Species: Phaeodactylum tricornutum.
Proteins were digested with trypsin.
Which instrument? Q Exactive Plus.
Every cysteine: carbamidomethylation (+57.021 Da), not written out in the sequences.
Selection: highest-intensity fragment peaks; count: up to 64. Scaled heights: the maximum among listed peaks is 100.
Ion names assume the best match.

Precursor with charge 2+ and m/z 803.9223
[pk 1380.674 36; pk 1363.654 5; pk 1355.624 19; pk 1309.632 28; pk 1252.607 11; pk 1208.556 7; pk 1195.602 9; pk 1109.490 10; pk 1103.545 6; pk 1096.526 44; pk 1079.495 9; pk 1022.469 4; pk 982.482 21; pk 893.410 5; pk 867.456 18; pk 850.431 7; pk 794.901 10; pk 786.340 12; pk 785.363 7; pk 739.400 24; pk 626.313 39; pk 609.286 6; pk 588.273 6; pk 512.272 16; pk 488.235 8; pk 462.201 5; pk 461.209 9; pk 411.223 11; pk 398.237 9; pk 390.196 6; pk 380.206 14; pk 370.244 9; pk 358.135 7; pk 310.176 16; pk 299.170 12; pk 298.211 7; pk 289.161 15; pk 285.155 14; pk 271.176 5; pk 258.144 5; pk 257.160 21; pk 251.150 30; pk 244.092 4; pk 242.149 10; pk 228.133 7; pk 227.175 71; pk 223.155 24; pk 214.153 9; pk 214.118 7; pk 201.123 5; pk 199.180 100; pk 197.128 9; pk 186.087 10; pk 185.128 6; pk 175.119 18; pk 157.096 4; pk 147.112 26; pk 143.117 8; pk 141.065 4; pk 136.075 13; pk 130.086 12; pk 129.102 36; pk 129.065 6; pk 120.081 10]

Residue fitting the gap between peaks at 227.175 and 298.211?
The distance between the peaks is 71.036, which fits the residue mass of alanine (A), 71.037.

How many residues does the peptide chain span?
Residues: 15.

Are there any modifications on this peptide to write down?
No.

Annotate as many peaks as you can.
y1 147.112; y2 310.176; y3 411.223; y4 512.272; y5 626.313; y6 739.400; y7 867.456; y8 982.482; y9 1096.526; y10 1195.602; y11 1252.607; y12 1309.632; y13 1380.674; b2 227.175; b3 298.211; y1-18 129.102; y1-17 130.086; y5-17 609.286; y9-17 1079.495; y13-17 1363.654; a2 199.180; internal AG 129.065; internal GV 157.096; internal LA 185.128; internal AGG 186.087; internal VN 214.118; internal QI-28 214.153; internal IN 228.133; internal QI 242.149; internal DQ 244.092; internal AGGV 285.155; internal LAGG 299.170; internal NDQ 358.135; imm. Y 136.075

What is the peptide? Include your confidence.
ILAGGVNDQINTTYK
Estimated confidence: secure
Alternative assignments: none
Likely interfering peptide: HLFVSESAFPNSDR (2+, m/z 803.39): y1 175.119; b2 251.150; y5 588.273; y8 893.410; y10 1109.490; y11 1208.556; y12 1355.624